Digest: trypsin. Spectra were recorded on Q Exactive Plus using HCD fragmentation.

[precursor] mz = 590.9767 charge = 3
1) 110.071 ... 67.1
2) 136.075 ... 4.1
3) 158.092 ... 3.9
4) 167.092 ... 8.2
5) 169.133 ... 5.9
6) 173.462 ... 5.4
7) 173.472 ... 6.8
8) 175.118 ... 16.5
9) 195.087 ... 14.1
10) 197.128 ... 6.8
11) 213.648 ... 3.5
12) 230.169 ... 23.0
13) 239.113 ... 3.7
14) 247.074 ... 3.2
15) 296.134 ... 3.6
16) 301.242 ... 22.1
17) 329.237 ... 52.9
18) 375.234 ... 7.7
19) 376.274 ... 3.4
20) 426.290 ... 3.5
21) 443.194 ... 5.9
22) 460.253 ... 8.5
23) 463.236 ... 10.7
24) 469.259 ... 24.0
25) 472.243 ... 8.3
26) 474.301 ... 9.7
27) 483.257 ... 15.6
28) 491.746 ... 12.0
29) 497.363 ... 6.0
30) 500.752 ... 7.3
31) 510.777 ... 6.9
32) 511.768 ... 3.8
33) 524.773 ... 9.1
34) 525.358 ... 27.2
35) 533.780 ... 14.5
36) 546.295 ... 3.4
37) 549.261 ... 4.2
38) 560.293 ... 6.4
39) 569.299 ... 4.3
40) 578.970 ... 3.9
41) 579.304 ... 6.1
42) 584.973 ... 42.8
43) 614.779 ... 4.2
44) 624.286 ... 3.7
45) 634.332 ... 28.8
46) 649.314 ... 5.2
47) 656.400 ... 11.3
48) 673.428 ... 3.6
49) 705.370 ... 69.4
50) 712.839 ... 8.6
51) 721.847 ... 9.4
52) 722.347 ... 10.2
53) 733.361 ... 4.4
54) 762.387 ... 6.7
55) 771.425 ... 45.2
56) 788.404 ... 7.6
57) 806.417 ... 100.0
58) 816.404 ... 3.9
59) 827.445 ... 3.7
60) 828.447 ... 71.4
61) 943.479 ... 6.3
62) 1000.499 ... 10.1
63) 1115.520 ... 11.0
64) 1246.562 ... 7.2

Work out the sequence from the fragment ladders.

The precursor sits at m/z 590.9767 with charge 3+, so the neutral mass is 1769.908 Da.

Series: y; read from: C-terminus; start: water plus a proton (19.018):
y1 175.118: +156.100 = R
y3 375.234: +200.116 = possibly L/I + S, or T + V
y4 474.301: +99.067 = V
y5 634.332: +160.031 = C(+57.02)
y6 705.370: +71.038 = A
y7 806.417: +101.047 = T
y8 943.479: +137.062 = H
y9 1000.499: +57.020 = G
y10 1115.520: +115.021 = D
y11 1246.562: +131.042 = M
Mass difference, last y ion to MH+: 524.35 = a stretch that the mass alone does not identify

Stepping through the b ions from the N-terminus, beginning from a proton (1.007):
b1 329.237: +328.230 = V with the terminal +229.16
b2 426.290: +97.053 = P
b3 525.358: +99.068 = V
b4 656.400: +131.042 = M
b5 771.425: +115.025 = D
b6 828.447: +57.022 = G

Reading, N- to C-terminus: [TMT6plex]-VPVMDGHTAC[Carbamidomethyl]V<gap 200.116>R (unresolved stretches are given as masses).

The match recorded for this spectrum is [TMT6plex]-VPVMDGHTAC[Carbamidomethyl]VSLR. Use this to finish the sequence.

SL weighs 200.116, for the gap of 200.116.
Peptide mass: 1769.912 Da (calculated).

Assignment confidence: confident, 99%
Ions assigned: 110.07 -> Imm-H | 158.09 -> y1-17 | 167.09 -> internal GH-28 | 169.13 -> internal PV-28 | 175.12 -> y1 | 195.09 -> internal GH | 197.13 -> internal PV | 230.17 -> whole tag | 239.11 -> internal HT | 247.07 -> internal MD | 296.13 -> internal GHT | 301.24 -> a1 | 329.24 -> b1 | 375.23 -> y3 | 426.29 -> b2 | 443.19 -> internal PVMD | 463.24 -> y8-18(2+) | 472.24 -> y8(2+) | 474.30 -> y4 | 483.26 -> b7(2+) | 491.75 -> y9-18(2+) | 497.36 -> a3 | 500.75 -> y9(2+) | 524.77 -> b8-18(2+) | 525.36 -> b3 | 533.78 -> b8(2+) | 549.26 -> y10-18(2+) | 560.29 -> b9-18(2+) | 569.30 -> b9(2+) | 584.97 -> prec-18(3+) | 614.78 -> y11-18(2+) | 634.33 -> y5 | 649.31 -> b10(2+) | 656.40 -> b4 | 705.37 -> y6 | 712.84 -> y13-18(2+) | 721.85 -> y13(2+) | 722.35 -> y13(2+)+i | 733.36 -> b12-18(2+) | 771.43 -> b5 | 788.40 -> y7-18 | 806.42 -> y7 | 828.45 -> b6 | 943.48 -> y8 | 1000.50 -> y9 | 1115.52 -> y10 | 1246.56 -> y11